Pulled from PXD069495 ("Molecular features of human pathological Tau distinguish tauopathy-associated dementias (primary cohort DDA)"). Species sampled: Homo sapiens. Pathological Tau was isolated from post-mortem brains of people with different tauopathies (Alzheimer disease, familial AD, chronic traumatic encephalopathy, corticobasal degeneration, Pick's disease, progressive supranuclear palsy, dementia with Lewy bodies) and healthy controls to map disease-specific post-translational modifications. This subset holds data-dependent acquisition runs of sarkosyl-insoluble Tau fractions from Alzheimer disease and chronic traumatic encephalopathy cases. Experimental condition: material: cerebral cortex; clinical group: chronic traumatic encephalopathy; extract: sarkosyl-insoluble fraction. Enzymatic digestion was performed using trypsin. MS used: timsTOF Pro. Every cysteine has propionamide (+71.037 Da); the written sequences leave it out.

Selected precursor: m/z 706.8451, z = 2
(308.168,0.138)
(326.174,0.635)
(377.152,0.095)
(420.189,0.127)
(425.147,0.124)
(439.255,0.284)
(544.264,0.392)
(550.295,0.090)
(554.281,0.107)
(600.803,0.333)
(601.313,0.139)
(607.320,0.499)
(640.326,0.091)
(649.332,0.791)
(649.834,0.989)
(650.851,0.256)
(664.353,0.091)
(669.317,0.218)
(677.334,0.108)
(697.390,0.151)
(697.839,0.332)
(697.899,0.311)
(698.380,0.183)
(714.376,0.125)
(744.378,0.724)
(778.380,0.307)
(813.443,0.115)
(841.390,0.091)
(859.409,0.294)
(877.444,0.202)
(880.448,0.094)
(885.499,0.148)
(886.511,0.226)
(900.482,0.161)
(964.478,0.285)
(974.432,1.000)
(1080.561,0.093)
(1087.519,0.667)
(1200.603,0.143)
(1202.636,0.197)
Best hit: DPLLDDHGDFIR
Conf.: secure, 99%
Alternative assignments: none close
Chemical formula: C62H93N17O21
Explained intensity: 68%
Bonds covered: 8 of 11
Species: Homo sapiens
Order not fixed by the main ion series: D9-R12
Fragment assignments: 326.174: b3; 439.255: b4; 544.264: y9(2+); 550.295: y4; 554.281: b5; 600.803: y10(2+); 607.320: y5; 640.326: y11-H2O(2+); 649.332: y11(2+); 649.834: y11(2+) 13C; 669.317: b6; 697.839: precursor-H2O(2+); 744.378: y6; 841.390: y7-H2O; 859.409: y7; 974.432: y8; 1087.519: y9; 1200.603: y10